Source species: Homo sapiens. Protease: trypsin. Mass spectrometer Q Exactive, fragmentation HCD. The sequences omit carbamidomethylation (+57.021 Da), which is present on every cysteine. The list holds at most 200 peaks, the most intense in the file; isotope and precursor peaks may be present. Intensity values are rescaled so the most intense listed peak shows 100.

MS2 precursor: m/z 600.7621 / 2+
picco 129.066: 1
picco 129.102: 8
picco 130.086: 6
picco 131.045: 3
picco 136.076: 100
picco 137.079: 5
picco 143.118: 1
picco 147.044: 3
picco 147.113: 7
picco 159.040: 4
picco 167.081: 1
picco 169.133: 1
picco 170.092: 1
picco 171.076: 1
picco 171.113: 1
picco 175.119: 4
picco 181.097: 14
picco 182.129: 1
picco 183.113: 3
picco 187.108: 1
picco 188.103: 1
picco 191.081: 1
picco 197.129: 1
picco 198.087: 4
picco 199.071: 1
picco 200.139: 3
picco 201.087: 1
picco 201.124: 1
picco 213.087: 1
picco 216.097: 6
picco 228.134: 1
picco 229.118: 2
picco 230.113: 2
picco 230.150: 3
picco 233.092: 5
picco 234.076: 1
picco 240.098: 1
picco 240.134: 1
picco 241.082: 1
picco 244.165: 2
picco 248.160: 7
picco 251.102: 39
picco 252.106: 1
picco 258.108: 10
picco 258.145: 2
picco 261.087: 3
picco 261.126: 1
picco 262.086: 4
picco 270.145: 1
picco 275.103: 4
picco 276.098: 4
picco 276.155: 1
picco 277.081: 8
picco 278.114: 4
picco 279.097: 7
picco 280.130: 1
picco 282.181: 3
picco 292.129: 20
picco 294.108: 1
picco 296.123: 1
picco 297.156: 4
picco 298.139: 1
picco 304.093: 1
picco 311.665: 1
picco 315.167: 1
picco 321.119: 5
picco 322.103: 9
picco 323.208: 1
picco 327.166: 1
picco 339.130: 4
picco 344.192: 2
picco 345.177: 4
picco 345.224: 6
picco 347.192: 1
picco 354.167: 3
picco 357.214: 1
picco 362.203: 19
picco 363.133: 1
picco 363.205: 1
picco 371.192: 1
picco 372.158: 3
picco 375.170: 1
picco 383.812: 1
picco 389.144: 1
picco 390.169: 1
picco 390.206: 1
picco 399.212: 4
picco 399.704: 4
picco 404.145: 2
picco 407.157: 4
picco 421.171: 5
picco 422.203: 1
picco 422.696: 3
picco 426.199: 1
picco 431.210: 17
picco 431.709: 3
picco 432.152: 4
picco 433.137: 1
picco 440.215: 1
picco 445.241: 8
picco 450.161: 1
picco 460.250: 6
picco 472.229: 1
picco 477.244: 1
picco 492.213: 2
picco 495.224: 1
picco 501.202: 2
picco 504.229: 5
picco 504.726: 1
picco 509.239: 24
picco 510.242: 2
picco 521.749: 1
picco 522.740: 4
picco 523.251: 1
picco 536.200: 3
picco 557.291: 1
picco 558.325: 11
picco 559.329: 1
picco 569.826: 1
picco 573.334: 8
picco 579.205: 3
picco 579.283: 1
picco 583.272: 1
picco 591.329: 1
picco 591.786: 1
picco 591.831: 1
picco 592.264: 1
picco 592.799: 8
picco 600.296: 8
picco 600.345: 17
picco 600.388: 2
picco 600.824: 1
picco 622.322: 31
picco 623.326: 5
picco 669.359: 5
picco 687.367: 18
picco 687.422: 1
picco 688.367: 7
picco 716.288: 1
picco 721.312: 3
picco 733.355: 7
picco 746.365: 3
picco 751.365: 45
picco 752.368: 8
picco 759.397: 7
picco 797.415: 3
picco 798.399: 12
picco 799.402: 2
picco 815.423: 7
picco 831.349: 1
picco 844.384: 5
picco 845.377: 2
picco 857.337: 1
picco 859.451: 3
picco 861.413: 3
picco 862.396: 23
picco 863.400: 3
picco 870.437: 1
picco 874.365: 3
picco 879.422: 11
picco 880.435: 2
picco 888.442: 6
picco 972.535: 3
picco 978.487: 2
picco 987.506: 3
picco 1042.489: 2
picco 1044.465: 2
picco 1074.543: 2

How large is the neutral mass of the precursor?
Subtract 1.00728 from the m/z and multiply the result by 2: 1199.510 Da.

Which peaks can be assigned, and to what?
147.113 y1 +K, 248.160 y2 +T, 362.203 y3 +N, 509.239 y4 +M(+15.99), 622.322 y5 +L, 311.665 y5++, 751.365 y6 +E, 879.422 y7 +Q, 440.215 y7++, 1042.489 y8 +Y, 521.749 y8++, 159.040 b1 +(+43.01)-D, 322.103 b2 +Y, 450.161 b3 +Q, 579.205 b4 +E, 129.102 y1-H2O, 130.086 y1-NH3, 230.150 y2-H2O, 344.192 y3-H2O, 345.177 y3-NH3, 445.241 y4-CH4SO, 492.213 y4-NH3, 558.325 y5-CH4SO, 687.367 y6-CH4SO, 733.355 y6-H2O, 815.423 y7-CH4SO, 861.413 y7-H2O, 862.396 y7-NH3, 431.210 y7-H2O++, 978.487 y8-CH4SO, 304.093 b2-H2O, 432.152 b3-H2O, 433.137 b3-NH3, 131.045 a1, 294.108 a2, 188.103 NT-CO internal, 198.087 NT-H2O internal, 216.097 NT internal, 230.113 QE-CO internal, 240.098 QE-H2O internal, 258.108 QE internal, 261.126 LM(+15.99) internal, 262.086 M(+15.99)N internal, 292.129 YQ internal, 363.133 M(+15.99)NT internal, 371.192 QEL internal, 372.158 ELM(+15.99)-H2O internal, 375.170 LM(+15.99)N internal, 390.169 ELM(+15.99) internal, 421.171 YQE internal, 136.076 immonium Y, 137.079 immonium Y iso1, 363.205 y3 iso1, 431.709 y7-H2O++ iso1, 510.242 y4 iso1, 559.329 y5-CH4SO iso1, 623.326 y5 iso1, 688.367 y6-CH4SO iso1, 752.368 y6 iso1, 863.400 y7-NH3 iso1

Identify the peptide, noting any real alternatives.
(+43.01)-DYQELM(+15.99)NTK
How sure: fairly confident
Other contenders: n/a

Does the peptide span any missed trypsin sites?
No missed cleavages.

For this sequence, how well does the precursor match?
m/z (calc) = 600.7637; error = -2.7 ppm.